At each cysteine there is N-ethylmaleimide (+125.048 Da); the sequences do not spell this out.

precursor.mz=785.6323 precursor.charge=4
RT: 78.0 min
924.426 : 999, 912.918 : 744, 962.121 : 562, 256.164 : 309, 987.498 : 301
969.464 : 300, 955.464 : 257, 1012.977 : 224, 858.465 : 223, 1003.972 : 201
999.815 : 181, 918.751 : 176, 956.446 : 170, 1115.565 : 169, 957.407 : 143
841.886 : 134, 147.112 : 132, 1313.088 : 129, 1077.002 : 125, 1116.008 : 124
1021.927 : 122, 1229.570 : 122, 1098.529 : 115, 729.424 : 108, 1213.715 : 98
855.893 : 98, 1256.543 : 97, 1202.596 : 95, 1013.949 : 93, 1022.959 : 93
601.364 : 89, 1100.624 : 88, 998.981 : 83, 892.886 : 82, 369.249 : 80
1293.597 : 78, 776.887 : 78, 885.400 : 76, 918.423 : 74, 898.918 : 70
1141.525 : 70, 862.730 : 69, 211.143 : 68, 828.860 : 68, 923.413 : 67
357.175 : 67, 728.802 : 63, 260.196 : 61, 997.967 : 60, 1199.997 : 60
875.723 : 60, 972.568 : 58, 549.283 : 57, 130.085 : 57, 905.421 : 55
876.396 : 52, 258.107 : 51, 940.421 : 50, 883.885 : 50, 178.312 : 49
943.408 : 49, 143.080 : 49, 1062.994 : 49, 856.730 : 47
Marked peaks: -
Likeliest peptide: unassigned

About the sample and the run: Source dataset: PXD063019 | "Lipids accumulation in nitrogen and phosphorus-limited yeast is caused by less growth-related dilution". Species in the dataset: Yarrowia lipolytica and Rhodotorula toruloides. The study tests whether lipid accumulation in nitrogen- or phosphorus-limited oleaginous yeasts comes from higher lipid biosynthetic flux or from less dilution by growth, using 13C-glucose tracing and quantitative proteomics in Rhodotorula toruloides and Yarrowia lipolytica. These runs are label-free, absolute-quantification proteomics of R. toruloides lysate spiked with the UPS2 standard and fractionated by reverse-phase HPLC. Conditions of this sample: strain: IFO0880; material: cells; method: label-free data-dependent acquisition, Orbitrap Fusion Lumos. Protease used: trypsin. Fragmentation technique: HCD.